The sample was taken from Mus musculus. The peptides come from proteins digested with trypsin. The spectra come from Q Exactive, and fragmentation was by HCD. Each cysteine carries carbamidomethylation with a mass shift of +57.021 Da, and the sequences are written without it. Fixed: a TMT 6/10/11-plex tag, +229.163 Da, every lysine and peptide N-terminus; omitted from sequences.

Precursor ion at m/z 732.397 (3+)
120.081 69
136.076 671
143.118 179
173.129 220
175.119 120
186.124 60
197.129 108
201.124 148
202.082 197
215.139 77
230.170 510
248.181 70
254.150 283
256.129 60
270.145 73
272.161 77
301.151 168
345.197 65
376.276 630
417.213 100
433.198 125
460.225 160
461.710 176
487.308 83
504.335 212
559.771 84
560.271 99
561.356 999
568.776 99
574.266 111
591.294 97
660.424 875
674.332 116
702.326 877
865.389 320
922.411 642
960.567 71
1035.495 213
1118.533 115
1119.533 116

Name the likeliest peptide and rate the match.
{"DDGGQYGITVSNVVGQK": 0.99}

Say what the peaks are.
[(561.356, "y3"), (702.326, "b5"), (660.424, "y4"), (136.076, "imm(Y)"), (922.411, "b7"), (376.276, "y1"), (230.170, "cleaved tag"), (865.389, "b6"), (254.150, "internal-GIT-H2O"), (173.129, "internal-TV-CO"), (1035.495, "b8"), (504.335, "y2"), (202.082, "internal-SN"), (301.151, "internal-VSN"), (460.225, "b2"), (201.124, "internal-TV"), (674.332, "a5"), (1119.533, "b9-H2O isotope"), (1118.533, "b9-H2O"), (574.266, "b4"), (197.129, "internal-IT-H2O"), (487.308, "y2-NH3"), (215.139, "internal-IT"), (272.161, "internal-GIT"), (960.567, "y7"), (345.197, "b1")]

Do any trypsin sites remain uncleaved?
None present.